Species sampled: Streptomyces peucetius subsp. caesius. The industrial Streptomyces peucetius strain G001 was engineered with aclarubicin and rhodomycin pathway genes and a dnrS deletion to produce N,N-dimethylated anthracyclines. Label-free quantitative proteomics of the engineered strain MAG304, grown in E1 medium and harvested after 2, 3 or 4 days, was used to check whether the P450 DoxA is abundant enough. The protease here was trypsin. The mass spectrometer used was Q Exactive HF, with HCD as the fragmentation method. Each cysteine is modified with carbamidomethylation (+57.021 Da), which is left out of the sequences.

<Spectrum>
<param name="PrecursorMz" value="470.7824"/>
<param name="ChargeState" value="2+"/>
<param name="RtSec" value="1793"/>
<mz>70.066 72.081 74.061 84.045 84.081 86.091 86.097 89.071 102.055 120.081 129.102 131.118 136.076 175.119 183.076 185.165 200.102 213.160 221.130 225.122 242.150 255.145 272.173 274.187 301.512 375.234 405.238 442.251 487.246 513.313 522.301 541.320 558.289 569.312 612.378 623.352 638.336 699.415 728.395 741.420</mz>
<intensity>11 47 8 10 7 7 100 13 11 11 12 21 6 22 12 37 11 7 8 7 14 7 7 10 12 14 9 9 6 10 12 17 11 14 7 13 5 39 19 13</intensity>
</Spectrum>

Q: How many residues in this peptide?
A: Residue count: 8.

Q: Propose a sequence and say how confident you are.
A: IQSVLQPR
How sure: 98%

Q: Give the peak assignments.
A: imm(P) = 70.066, imm(V) = 72.081, imm(Q-NH3) = 84.045, imm(L/I) = 86.097, y1+ = 175.119, int(VL-CO) = 185.165, int(VL) = 213.160, b2-NH3+ = 225.122, b2+ = 242.150, y2-NH3+ = 255.145, y2+ = 272.173, y7-H2O++ = 405.238, y4+ = 513.313, y5+ = 612.378, y6+ = 699.415

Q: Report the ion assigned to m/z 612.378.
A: The peak at m/z 612.378 comes from y5+, that is, the last 5 residues (VLQPR), charge 1+.